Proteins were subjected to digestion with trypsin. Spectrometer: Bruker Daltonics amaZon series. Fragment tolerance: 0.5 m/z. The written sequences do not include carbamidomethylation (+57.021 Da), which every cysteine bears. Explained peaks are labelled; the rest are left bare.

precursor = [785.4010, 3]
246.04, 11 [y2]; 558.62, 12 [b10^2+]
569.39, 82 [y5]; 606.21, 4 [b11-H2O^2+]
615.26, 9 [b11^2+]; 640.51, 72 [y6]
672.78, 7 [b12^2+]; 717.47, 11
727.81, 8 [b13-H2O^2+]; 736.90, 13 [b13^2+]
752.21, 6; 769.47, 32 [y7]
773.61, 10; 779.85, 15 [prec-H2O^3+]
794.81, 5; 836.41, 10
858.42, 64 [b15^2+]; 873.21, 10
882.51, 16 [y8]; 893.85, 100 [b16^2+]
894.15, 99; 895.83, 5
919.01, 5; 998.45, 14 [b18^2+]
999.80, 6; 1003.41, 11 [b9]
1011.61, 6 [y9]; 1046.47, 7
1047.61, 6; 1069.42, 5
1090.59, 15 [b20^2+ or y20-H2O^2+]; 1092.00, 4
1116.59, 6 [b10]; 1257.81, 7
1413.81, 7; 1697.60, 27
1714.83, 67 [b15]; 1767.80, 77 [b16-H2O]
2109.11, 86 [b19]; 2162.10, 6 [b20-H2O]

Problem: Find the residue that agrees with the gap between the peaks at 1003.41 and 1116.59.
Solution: The observed gap, 113.18, agrees with the residue mass of leucine or isoleucine (L/I), 113.08.

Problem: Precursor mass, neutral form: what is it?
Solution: Neutral mass = 3 × (m/z − 1.00728) = 2353.181 Da.

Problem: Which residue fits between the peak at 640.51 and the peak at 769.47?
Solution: A residue mass of 129.04, that of glutamate (E), matches the observed gap of 128.96.

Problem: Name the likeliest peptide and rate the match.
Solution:
* REEMAEGTVILNEIEAPLIAR (99%)

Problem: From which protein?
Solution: Oxidoreductase domain-containing protein (dnm_073740, A0A975BTD4), residues 7 to 27.

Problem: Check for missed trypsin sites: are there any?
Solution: Yes: after R1 (1 in all).